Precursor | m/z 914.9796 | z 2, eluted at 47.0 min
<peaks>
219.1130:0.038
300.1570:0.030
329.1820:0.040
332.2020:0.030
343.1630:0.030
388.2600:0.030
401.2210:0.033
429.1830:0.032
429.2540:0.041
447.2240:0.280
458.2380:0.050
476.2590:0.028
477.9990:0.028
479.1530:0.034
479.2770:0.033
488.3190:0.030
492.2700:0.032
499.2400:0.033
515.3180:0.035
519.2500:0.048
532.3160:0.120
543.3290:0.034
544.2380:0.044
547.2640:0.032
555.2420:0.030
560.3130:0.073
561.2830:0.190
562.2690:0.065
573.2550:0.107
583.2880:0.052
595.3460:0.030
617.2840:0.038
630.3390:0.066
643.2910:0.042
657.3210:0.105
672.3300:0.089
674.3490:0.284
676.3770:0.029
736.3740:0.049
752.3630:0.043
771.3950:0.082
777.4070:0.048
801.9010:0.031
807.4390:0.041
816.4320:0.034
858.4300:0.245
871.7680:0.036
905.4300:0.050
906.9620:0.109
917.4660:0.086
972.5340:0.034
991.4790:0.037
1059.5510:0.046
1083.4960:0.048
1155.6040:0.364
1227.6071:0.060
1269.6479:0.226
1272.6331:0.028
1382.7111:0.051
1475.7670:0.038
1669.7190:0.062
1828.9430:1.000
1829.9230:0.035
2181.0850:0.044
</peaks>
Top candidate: FAIDINPSISVVDEPGR (confident, 99%)
Monoisotopic mass: 1827.9367 Da
Precursor mass error: +4.4 ppm
Backbone bonds with an ion: 10 of 16
From protein: Carbohydrate family 9 binding domain-like (SAMN05444388_101140, A0A1M5FWE4)
Position in protein: 601-617
Taxon: Flavobacterium johnsoniae
Observed mass: 1827.945 Da
Peak identities:
parent: 1828.9430
y11: 1155.6040
b6: 674.3490
b4: 447.2240
b8: 858.4300
y12: 1269.6479
a5: 532.3160
y5: 573.2550
b6-NH3: 657.3210
y6: 672.3300
b7: 771.3950
b5: 560.3130
y13: 1382.7111
y4: 458.2380
b2: 219.1130
int(DIN): 343.1630
b3: 332.2020
y5-H2O: 555.2420
int(AID): 300.1570

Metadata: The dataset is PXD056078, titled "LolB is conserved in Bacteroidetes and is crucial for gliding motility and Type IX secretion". Sampled organism(s): Flavobacterium johnsoniae. Enzyme used for proteolysis: trypsin. Spectra from timsTOF Pro.